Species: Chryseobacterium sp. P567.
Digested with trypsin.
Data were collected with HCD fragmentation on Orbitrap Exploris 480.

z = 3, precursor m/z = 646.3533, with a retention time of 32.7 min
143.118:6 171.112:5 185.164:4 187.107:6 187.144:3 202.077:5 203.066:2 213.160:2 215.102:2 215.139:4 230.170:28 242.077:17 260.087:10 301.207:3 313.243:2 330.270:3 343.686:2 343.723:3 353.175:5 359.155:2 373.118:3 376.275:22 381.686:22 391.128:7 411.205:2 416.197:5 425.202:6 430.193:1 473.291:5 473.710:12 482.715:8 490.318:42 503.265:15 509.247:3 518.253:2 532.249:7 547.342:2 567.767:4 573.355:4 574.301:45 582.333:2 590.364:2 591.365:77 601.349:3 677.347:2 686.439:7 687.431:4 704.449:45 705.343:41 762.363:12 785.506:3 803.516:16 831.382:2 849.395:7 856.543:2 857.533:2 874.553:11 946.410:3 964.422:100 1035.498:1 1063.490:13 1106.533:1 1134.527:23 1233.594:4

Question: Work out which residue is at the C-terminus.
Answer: Lysine, i.e. K.

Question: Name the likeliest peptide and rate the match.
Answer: [TMT6plex]-ASDAMGSDVAVLTNK[TMT6plex] 99%

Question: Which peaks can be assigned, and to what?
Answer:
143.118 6 VA-CO internal
171.112 5 VA internal
185.164 4 VL-CO internal
187.107 6 DV-CO internal
187.144 3 LT-CO internal
202.077 5 unassigned
203.066 2 SD internal
213.160 2 VL internal
215.102 2 DV internal
215.139 4 LT internal
230.170 28 cleaved tag
242.077 17 GSD-H2O internal
260.087 10 GSD internal
301.207 3 b1
313.243 2 unassigned
330.270 3 unassigned
343.686 2 unassigned
343.723 3 y4-H2O 2+
353.175 5 unassigned
359.155 2 GSDV internal
373.118 3 unassigned
376.275 22 y1
381.686 22 unassigned
391.128 7 MGSD internal
411.205 2 unassigned
416.197 5 unassigned
425.202 6 unassigned
430.193 1 unassigned
473.291 5 y2-NH3
473.710 12 unassigned
482.715 8 unassigned
490.318 42 y2
503.265 15 b3
509.247 3 unassigned
518.253 2 unassigned
532.249 7 unassigned
547.342 2 unassigned
567.767 4 unassigned
573.355 4 y3-H2O
574.301 45 b4
582.333 2 unassigned
590.364 2 unassigned
591.365 77 y3
601.349 3 unassigned
677.347 2 a5
686.439 7 y4-H2O
687.431 4 unassigned
704.449 45 y4
705.343 41 b5
762.363 12 b6
785.506 3 y5-H2O
803.516 16 y5
831.382 2 b7-H2O
849.395 7 b7
856.543 2 y6-H2O
857.533 2 y6-NH3
874.553 11 y6
946.410 3 b8-H2O
964.422 100 b8
1035.498 1 a9
1063.490 13 b9
1106.533 1 a10
1134.527 23 b10
1233.594 4 b11

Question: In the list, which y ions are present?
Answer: y1, y2, y3, y4, y5 and y6.

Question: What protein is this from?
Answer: RagB/SusD family nutrient uptake outer membrane protein (EG352_16800, A0AAD1DWK8, Chryseobacterium indologenes), residues 73 to 87; it is shared, with other genes numbering 1.

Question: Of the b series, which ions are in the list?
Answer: b1, b3, b4, b5, b6, b7, b8, b9, b10 and b11.